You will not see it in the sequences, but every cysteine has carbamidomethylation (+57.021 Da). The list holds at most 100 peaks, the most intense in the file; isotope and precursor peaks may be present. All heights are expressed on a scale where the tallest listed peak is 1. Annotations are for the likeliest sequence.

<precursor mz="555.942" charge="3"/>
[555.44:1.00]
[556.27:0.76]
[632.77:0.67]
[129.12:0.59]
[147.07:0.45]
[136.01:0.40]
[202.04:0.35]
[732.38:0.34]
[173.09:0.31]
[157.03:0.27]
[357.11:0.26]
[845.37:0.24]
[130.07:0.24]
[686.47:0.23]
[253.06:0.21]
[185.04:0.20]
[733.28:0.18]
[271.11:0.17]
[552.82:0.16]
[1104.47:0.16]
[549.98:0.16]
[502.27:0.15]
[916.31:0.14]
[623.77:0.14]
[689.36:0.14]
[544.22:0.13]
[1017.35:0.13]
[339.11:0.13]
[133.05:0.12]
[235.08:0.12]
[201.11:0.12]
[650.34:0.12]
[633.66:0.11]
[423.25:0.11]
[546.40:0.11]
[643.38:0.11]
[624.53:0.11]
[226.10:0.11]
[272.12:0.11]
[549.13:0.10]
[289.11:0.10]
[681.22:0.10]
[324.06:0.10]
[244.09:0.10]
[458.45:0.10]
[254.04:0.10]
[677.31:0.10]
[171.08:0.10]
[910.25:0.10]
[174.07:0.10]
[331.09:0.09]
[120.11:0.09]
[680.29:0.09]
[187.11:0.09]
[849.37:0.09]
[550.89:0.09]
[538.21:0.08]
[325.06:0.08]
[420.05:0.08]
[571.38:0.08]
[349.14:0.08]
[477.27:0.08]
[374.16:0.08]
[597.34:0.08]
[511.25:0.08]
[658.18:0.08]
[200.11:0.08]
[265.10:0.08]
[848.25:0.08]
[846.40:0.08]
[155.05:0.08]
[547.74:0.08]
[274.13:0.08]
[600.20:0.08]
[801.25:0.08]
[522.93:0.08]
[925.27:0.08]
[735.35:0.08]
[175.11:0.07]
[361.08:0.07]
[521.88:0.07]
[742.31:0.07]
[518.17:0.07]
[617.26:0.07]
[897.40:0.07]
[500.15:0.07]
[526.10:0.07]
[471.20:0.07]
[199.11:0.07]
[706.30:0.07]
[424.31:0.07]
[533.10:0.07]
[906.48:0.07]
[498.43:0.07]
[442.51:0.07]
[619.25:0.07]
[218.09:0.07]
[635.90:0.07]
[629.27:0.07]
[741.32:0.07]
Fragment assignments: y11 2+ at 632.77, y1-H2O at 129.12, y1 at 147.07, b2 at 202.04, y6 at 732.38, y3-NH3 at 357.11, y7 at 845.37, b2-NH3 at 185.04, y6 M+1 at 733.28, y10 2+ at 552.82, y10 at 1104.47, y4 at 502.27, y8 or b9-H2O at 916.31, y12 2+ at 689.36, y7 2+ at 423.25, b3 at 289.11, y3 at 374.16, y7 M+1 at 846.40, y5 at 617.26
Top hit: SNSICSTALDDKNIK
Estimated probability: 99%
PTMs: only the fixed ones
Theoretical neutral mass: 1664.8039 Da
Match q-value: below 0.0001
Observed mass: 1664.804 Da
Residues whose order the peaks leave open: S1-N2, S6-A8, N13-I14

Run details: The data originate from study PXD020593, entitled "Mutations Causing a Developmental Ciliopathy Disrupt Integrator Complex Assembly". Species in the dataset: Drosophila melanogaster and Homo sapiens. The study identifies INTS13 germline variants in families with an oral-facial-digital ciliopathy and tests how they affect Integrator complex assembly. These runs are affinity pull-downs from nuclear extracts of S2 cells expressing tagged wild-type INTS13, the two patient-derived INTS13 variants, or INTS15, compared with control pull-downs, to identify co-purifying Integrator subunits. The sample: strain: S2. The enzyme used for digestion was trypsin. Mass spectrometer: Orbitrap Fusion. MS2 resolution: low (0.5 m/z tolerance).